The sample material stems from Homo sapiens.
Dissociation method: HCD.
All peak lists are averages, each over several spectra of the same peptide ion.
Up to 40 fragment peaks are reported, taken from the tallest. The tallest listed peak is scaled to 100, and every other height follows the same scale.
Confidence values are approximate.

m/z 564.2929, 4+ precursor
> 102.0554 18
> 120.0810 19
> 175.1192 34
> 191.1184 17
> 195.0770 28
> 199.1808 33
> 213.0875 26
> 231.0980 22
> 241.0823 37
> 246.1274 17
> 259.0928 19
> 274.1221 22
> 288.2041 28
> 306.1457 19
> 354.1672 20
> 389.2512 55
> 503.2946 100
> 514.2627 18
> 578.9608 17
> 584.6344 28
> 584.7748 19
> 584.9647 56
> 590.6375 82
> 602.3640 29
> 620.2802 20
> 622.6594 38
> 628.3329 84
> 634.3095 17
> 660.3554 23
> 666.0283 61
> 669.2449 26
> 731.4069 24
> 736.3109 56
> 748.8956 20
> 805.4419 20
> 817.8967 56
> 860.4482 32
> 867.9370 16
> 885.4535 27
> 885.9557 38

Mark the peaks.
175.1192 → y1+
288.2041 → y2+
389.2512 → y3+
503.2946 → y4+
602.3640 → y5+
731.4069 → y6+
860.4482 → y7+
748.8956 → y12++
805.4419 → y13++
885.4535 → y14++
590.6375 → y14+++
628.3329 → y15+++
666.0283 → y16+++
259.0928 → b2+
241.0823 → b2-H2O+
354.1672 → b3-H2O+
817.8967 → b13-H2O++
102.0554 → a1+
231.0980 → a2+
246.1274 → IC[Carbamidomethyl]-CO internal
274.1221 → IC[Carbamidomethyl] internal
885.9557 → y14++ iso1

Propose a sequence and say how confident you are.
EELIC[Carbamidomethyl]LKKNHEEEVNTLR [near certain]

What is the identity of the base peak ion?
The signal at m/z 503.2946 is annotated y4+: the last 4 residues (NTLR), charge 1+.

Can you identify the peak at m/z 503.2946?
For m/z 503.2946, the assignment is y4+: the last 4 residues (NTLR), charge 1+.